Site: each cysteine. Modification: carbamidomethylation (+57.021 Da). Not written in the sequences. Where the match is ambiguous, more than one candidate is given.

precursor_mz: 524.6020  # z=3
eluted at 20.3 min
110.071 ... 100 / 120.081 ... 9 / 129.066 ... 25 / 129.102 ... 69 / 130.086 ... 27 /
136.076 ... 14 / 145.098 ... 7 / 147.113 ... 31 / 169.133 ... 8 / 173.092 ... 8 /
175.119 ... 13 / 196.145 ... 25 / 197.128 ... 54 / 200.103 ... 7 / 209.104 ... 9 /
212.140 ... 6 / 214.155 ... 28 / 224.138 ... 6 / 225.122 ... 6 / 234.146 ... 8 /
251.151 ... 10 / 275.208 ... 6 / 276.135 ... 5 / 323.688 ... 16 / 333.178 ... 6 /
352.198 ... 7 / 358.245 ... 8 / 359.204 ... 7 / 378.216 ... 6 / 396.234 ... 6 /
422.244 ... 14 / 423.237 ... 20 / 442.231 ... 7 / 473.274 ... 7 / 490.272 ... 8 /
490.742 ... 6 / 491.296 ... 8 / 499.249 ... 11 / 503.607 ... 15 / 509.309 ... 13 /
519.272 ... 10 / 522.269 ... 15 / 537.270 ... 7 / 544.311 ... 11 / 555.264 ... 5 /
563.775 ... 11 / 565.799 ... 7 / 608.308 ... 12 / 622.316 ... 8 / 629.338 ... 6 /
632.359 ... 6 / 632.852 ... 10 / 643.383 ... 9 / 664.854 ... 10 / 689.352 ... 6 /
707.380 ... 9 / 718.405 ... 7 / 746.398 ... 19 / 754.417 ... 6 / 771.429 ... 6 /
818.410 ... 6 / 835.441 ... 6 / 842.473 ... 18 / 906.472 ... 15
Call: RFQSINHNEIGEK
Confidence: 0.99
Modifications: none
Chemical formula: C67H106N22O22
Backbone bonds with an ion: 8 of 12
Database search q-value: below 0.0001
Protein match: Very large A-kinase anchor protein (CRYBG3, Q68DQ2)
Precursor neutral mass: 1570.784 Da
Stretches of unproven order: R1-S4, G11-E12
Assignments:
m/z 147.113: y1
m/z 333.178: y3
m/z 689.352: y6
m/z 519.272: b4
m/z 632.359: b5
m/z 746.398: b6
m/z 442.231: b7(2+)
m/z 499.249: b8(2+)
m/z 563.775: b9(2+)
m/z 129.102: y1-H2O
m/z 130.086: y1-NH3
m/z 490.742: b8-NH3(2+)
m/z 555.264: b9-NH3(2+)
m/z 718.405: a6
m/z 110.071: imm H
m/z 120.081: imm F

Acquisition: Species: Homo sapiens. Sample conditions: strain: U2OS; material: cells; genotype: TMEM55B wild type-GFP expression (adenovirus); treatment: sodium arsenite; dose: 300 µM; time: 2 h; extract: GFP pull-down, gel band, chymotrypsin digest. Peptides were fragmented with HCD and the spectra were recorded on Orbitrap Fusion Lumos.